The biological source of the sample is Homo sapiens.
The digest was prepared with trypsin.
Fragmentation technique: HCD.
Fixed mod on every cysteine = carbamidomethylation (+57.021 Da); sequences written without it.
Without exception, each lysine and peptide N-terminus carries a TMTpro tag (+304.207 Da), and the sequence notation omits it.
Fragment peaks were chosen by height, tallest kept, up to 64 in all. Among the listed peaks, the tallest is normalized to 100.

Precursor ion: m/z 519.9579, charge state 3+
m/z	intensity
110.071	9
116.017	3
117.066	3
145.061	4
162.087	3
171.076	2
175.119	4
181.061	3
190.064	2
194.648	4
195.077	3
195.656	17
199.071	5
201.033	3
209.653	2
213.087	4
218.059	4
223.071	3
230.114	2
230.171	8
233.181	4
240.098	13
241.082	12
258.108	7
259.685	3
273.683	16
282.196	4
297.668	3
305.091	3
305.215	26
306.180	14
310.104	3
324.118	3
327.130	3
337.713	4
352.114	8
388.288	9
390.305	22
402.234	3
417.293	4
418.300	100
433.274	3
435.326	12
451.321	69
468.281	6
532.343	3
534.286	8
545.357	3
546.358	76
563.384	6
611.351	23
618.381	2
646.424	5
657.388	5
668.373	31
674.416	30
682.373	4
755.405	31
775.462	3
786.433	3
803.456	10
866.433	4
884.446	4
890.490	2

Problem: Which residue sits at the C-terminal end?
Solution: K, lysine.

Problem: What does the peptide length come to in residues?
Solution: It contains 8 residues.

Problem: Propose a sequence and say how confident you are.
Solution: IQQESGCK (very high)

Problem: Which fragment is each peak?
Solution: 451.321: y_1 +K | 611.351: y_2 +C | 306.180: y_2++ | 668.373: y_3 +G | 755.405: y_4 +S | 884.446: y_5 +E | 418.300: b_1 +I | 546.358: b_2 +Q | 674.416: b_3 +Q | 803.456: b_4 +E | 890.490: b_5 +S | 297.668: y_2-NH3++ | 866.433: y_5-H2O | 657.388: b_3-NH3 | 786.433: b_4-NH3 | 390.305: a_1 | 646.424: a_3 | 775.462: a_4 | 117.066: internal-SG-CO | 145.061: internal-SG | 190.064: internal-GC-CO | 218.059: internal-GC | 230.114: internal-QE-CO | 240.098: internal-QE-H2O | 258.108: internal-QE | 305.091: internal-SGC | 305.215: tag ion

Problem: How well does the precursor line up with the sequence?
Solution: The theoretical m/z is 519.9565, which gives an error of +2.6 ppm.

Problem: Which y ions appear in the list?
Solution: y1, y2, y3, y4 and y5.

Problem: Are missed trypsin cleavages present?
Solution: None present.